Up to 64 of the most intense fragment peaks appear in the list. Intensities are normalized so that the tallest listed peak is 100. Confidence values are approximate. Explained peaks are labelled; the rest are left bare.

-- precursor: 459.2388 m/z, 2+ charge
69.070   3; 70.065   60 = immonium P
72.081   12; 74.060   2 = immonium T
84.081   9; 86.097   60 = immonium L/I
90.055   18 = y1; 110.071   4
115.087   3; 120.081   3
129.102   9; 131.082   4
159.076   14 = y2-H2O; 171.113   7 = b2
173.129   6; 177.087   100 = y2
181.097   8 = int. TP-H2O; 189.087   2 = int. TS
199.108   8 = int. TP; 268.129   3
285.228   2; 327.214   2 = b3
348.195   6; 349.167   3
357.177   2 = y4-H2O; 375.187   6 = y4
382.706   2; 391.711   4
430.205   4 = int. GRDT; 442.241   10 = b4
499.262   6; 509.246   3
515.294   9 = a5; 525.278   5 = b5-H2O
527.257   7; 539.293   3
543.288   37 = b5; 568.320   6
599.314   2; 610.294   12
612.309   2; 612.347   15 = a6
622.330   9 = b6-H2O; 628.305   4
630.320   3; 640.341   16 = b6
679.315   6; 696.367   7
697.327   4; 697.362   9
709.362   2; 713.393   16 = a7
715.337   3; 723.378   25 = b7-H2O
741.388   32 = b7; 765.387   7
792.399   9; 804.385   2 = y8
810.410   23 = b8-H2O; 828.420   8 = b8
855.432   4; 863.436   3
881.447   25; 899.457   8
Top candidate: IGRDTPTSA
Conf.: near certain, 99%
Theoretical neutral mass: 916.4614 Da
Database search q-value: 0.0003
Source protein: PEST proteolytic signal-containing nuclear protein (PCNP, Q8WW12)
Residues: 135-143
Organism: Homo sapiens
Order taken from the database: none

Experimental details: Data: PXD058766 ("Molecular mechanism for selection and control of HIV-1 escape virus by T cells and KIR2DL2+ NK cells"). Organisms in this study: Homo sapiens and Human immunodeficiency virus 1. Recorded for this sample: strain: CD4.221-C*12:02; material: B lymphoblastoid cells; treatment: HIV-1 NL4-3 PolV472A infection; genotype: virus Pol V472A mutant; time: 3 days post infection; extract: HLA class I peptides (W6/32 immunoprecipitation); fraction: even fraction pool. Enzyme field: none; sample not digested. The mass spectrometer was Q Exactive HF.